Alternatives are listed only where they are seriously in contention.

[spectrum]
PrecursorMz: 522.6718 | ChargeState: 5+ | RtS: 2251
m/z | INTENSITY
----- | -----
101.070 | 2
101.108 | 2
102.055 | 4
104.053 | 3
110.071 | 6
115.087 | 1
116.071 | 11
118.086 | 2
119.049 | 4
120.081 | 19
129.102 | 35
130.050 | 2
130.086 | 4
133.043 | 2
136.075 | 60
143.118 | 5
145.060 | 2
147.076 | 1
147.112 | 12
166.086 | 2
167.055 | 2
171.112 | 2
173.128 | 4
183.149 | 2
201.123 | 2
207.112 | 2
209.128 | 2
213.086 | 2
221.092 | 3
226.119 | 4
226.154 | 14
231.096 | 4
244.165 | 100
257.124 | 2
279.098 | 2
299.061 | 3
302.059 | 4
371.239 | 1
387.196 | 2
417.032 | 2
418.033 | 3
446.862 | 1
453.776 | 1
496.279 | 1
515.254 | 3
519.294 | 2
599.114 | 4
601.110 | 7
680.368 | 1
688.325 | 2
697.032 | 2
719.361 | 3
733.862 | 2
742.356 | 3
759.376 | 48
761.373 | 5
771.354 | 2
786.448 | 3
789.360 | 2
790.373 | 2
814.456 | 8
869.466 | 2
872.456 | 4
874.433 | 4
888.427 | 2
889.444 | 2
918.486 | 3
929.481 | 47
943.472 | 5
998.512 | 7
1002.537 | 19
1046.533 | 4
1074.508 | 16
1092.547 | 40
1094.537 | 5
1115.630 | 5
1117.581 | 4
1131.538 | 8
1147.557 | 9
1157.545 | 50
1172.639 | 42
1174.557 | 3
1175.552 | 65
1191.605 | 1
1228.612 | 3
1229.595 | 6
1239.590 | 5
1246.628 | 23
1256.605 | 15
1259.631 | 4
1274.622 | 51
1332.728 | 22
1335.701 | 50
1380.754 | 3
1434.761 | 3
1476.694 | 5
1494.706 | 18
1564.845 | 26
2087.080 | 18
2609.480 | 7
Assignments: 147.112 y1, 244.165 y2, 1002.537 y8, 1172.639 y10, 1335.701 y11, 1434.761 y12, 145.060 b2, 387.196 b4, 515.254 b6, 943.472 b10, 1074.508 b11, 1175.552 b12, 1274.622 b13, 1494.706 b15, 129.102 y1-18, 130.086 y1-17, 226.154 y2-18, 1157.545 b12-18, 1256.605 b13-18, 1476.694 b15-18, 1147.557 a12, 1246.628 a13, 143.118 internal GL-28, 171.112 internal GL, 173.128 internal TV-28, 201.123 internal TV, 213.086 internal DP, 221.092 internal YG, 279.098 internal YD, 759.376 internal PRQVYD, 101.070 imm Q, 101.108 imm K, 104.053 imm M, 136.075 imm Y
First choice: GSNKGASQRGMTVYGLPRQVYDPK
Match probability: 99%
Mods: none
Monoisotopic mass: 2608.3180 Da
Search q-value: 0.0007
Taxon: Mus musculus
Measured neutral mass: 2608.323 Da

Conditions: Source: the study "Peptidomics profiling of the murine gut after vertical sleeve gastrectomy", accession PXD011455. The sample was taken from Mus musculus. Sample details: extract: 80% acetonitrile supernatant, HLB solid phase extraction, reduced and alkylated peptides. There was no protease digestion in this experiment. Instrument | Q Exactive.